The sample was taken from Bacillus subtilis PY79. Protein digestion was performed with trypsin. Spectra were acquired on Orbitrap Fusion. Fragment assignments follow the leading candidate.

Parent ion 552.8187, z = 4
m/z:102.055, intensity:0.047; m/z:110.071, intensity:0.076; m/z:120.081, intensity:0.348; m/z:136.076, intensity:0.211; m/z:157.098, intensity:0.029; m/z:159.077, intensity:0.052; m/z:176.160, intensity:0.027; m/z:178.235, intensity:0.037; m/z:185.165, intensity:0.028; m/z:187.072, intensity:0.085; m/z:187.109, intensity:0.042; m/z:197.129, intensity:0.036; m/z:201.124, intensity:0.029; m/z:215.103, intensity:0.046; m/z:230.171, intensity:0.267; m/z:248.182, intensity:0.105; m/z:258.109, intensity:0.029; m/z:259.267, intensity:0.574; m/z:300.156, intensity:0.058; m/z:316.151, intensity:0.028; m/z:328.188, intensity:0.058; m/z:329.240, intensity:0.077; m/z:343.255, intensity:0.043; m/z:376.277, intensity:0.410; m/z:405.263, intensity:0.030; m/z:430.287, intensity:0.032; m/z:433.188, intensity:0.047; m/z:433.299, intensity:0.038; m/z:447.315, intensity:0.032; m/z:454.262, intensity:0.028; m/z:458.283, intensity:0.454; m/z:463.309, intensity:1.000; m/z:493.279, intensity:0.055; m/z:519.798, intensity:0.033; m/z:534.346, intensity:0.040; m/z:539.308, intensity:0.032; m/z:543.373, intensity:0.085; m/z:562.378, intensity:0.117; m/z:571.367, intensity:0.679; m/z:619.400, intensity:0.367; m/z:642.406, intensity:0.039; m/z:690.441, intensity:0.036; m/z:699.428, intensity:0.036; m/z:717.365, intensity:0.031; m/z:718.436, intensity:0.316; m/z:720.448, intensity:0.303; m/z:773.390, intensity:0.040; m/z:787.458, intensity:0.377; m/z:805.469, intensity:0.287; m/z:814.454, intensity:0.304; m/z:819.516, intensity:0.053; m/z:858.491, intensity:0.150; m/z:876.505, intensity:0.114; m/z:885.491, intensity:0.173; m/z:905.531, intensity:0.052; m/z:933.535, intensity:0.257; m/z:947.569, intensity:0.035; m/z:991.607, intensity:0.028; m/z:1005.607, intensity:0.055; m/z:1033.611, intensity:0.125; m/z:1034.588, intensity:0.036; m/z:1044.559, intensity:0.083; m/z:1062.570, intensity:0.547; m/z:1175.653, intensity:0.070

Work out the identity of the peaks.
y1 +K(tmt) = 376.277 | y2 +S = 463.309 | y3 +V = 562.378 | y4 +G = 619.400 | y5 +T = 720.448 | y6 +V = 819.516 | y8 +VD = 1033.611 | b1 +(tmt)-V = 329.240 | b2 +E = 458.283 | b3 +I = 571.367 | b4 +F = 718.436 | b5 +S = 805.469 | b6 +A = 876.505 | b7 +G = 933.535 | b8 +E = 1062.570 | b9 +I = 1175.653 | b5-H2O = 787.458 | b6-H2O = 858.491 | b8-H2O = 1044.559 | a2 = 430.287 | a3 = 543.373 | a4 = 690.441 | a7 = 905.531 | internal GV = 157.098 | internal SA = 159.077 | internal GE = 187.072 | internal VS = 187.109 | internal VT = 201.124 | internal VD = 215.103 | internal AGE = 258.109 | internal GEI = 300.156 | internal DVT = 316.151 | internal IVD = 328.188 | immonium E = 102.055 | immonium F = 120.081 | whole tag = 230.171

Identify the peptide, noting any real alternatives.
1. (tmt)-VEIFSAGEIVDVTGVSK(tmt)	confident, 99%

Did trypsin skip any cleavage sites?
None present.